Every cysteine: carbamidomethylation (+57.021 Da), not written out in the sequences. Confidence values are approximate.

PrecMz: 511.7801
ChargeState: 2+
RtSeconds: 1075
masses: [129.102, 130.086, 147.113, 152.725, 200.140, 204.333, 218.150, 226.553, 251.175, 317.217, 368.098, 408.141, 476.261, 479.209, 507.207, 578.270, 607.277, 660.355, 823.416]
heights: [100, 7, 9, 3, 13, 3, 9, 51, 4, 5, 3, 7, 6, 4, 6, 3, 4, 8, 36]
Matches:
#1 AKYEDVVAK [99%]
Modified residues: none
Molecular formula: C46H75N11O15
Precursor error: +1.2 ppm
Matched intensity: 75%
Backbone bonds with an ion: 7 of 8
Neutral mass: 1021.546 Da
Ion assignments: 129.102 -> y1-H2O | 130.086 -> y1-NH3 | 147.113 -> y1 | 200.140 -> b2 | 218.150 -> y2 | 317.217 -> y3 | 408.141 -> int YED | 476.261 -> y8 2+ | 507.207 -> int YEDV | 607.277 -> b5 | 660.355 -> y6 | 823.416 -> y7

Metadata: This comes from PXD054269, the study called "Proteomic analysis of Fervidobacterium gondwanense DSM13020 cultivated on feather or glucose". The material is from Fervidobacterium gondwanense DSM 13020. Experimental condition: strain: DSM 13020; genome: CP126501. The protease here was trypsin. What were the spectra measured on? Orbitrap Exploris 480.